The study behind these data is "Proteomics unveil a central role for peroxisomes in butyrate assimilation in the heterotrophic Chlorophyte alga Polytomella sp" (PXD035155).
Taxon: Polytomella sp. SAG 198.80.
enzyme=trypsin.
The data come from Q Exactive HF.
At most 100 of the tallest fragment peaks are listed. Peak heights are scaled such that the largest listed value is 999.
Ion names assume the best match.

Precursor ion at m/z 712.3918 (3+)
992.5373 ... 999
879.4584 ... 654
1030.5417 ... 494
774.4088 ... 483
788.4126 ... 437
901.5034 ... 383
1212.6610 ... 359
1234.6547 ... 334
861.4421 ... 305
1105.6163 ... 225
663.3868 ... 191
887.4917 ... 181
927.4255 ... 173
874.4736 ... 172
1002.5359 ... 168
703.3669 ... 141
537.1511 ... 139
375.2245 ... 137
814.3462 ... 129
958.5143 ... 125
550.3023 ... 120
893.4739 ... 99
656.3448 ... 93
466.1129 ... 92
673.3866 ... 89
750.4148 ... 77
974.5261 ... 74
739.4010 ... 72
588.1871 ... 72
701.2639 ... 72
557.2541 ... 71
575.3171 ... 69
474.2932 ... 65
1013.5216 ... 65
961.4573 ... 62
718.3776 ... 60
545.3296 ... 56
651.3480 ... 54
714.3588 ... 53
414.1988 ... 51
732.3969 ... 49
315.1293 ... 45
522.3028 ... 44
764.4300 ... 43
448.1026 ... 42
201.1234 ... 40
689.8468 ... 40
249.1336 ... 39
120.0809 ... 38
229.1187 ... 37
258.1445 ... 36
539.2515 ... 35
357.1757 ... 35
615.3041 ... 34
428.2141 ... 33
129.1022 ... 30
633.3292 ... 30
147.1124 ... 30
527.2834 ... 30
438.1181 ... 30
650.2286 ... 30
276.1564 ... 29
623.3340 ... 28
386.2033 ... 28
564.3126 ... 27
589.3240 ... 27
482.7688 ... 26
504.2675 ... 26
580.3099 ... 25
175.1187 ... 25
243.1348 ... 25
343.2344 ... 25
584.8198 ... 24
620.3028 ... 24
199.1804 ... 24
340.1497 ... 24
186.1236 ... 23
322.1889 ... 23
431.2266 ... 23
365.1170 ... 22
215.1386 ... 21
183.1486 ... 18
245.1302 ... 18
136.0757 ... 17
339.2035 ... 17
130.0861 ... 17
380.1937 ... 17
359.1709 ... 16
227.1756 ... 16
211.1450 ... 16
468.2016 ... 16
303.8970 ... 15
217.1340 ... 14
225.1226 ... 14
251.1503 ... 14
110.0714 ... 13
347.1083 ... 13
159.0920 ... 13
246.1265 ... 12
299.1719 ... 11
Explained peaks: 992.5373 -> b9, 879.4584 -> b8, 1030.5417 -> y9, 788.4126 -> y7, 901.5034 -> y8, 1234.6547 -> b11, 861.4421 -> b8-H2O, 1105.6163 -> b10, 663.3868 -> b6, 375.2245 -> y3, 550.3023 -> b5, 673.3866 -> y6, 750.4148 -> b7, 974.5261 -> b9-H2O, 474.2932 -> y4, 1013.5216 -> y9-NH3, 545.3296 -> y5, 414.1988 -> int. DQAV, 732.3969 -> b7-H2O, 315.1293 -> int. DQA, 522.3028 -> a5, 201.1234 -> a2, 229.1187 -> b2, 258.1445 -> y2-H2O, 357.1757 -> int. LDQ, 428.2141 -> int. LDQA, 129.1022 -> y1-H2O, 147.1124 -> y1, 276.1564 -> y2, 386.2033 -> y7-NH3++, 243.1348 -> int. EI, 199.1804 -> int. LI-CO, 322.1889 -> int. IAH, 431.2266 -> b8-H2O++, 215.1386 -> int. EI-CO, 130.0861 -> y1-NH3, 227.1756 -> int. LI, 225.1226 -> int. EI-H2O, 251.1503 -> int. HL, 110.0714 -> imm. H, 299.1719 -> int. QAV
Likeliest peptide: VEIAHLSELIELDQAVVEK - almost certain
Formula: C95H159N23O32 | Error: +0.7 ppm | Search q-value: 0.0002 | Measured neutral mass: 2134.154 Da